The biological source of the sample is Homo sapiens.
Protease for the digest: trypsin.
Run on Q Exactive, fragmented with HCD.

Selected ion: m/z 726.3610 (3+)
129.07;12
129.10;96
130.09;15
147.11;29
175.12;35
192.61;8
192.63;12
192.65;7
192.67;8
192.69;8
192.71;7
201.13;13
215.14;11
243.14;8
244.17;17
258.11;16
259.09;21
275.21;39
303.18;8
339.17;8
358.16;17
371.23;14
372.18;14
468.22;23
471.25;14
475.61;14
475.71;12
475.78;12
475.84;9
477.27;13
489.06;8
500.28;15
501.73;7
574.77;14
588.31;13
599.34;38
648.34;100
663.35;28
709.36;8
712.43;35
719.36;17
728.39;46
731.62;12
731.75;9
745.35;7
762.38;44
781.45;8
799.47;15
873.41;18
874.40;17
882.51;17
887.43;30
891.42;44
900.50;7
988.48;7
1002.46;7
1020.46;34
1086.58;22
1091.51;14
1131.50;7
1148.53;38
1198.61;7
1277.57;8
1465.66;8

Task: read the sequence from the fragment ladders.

Precursor m/z = 726.3610, charge = 3+, neutral mass = 2176.061 Da.

y ladder as read from the C-terminus, with water plus a proton (19.018) as the base:
y1 147.11: +128.09 = K
y2 275.21: +128.10 = K
y4 477.27: +202.06 = perhaps A + M, or C + V, or D + S (order unknown)
y6 648.34: +171.07 = perhaps G + N (order unknown)
y7 762.38: +114.04 = N
y8 891.42: +129.04 = E
y9 1020.46: +129.04 = E
y10 1091.51: +71.05 = A
y11 1148.53: +57.02 = G
y12 1277.57: +129.04 = E
y14 1465.66: +188.09 = perhaps S + T (order unknown)
Step from the final y ion to the whole peptide (MH+): 711.41 = a stretch of undetermined residues

With a proton (1.007) as the starting point, the b ladder from the N-terminus reads:
b(n) 371.23: +370.22 = a stretch of undetermined residues
b(n) 500.28: +129.05 = E
b(n) 599.34: +99.06 = V
b(n) 712.43: +113.09 = L/I
b(n) 799.47: +87.04 = S
b(n) 900.50: +101.03 = T
b(n) 1086.58: +186.08 = perhaps W, or A + D, or E + G (order unknown)

Result: {370.22}EVLSTEGAEEN{171.07}{202.06}KK, incomplete where a mass is shown. I and L are not distinguished.

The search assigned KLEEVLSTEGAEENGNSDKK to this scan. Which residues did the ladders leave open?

- KLE: calculated 370.222, observed 370.22
- GN: calculated 171.064, observed 171.07
- SD: calculated 202.059, observed 202.06
Total: 2176.050 Da calculated, 2176.061 Da from the precursor.

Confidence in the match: 0.99
Annotated peaks:
  129.07 internal GA
  129.10 y1-H2O
  130.09 y1-NH3
  147.11 y1
  201.13 internal LS
  215.14 internal LE-CO
  243.14 internal LE
  258.11 internal EGA
  259.09 internal EE
  275.21 y2
  358.16 internal EEV
  371.23 b3
  372.18 internal LEE
  471.25 internal LEEV
  477.27 y4
  500.28 b4
  501.73 y9-H2O^2+
  574.77 y11^2+
  599.34 b5
  648.34 y6
  712.43 b6
  745.35 y7-NH3
  762.38 y7
  781.45 b7-H2O
  799.47 b7
  873.41 y8-H2O
  874.40 y8-NH3
  882.51 b8-H2O
  891.42 y8
  900.50 b8
  1002.46 y9-H2O
  1020.46 y9
  1086.58 b10
  1091.51 y10
  1131.50 y11-NH3
  1148.53 y11
  1277.57 y12
  1465.66 y14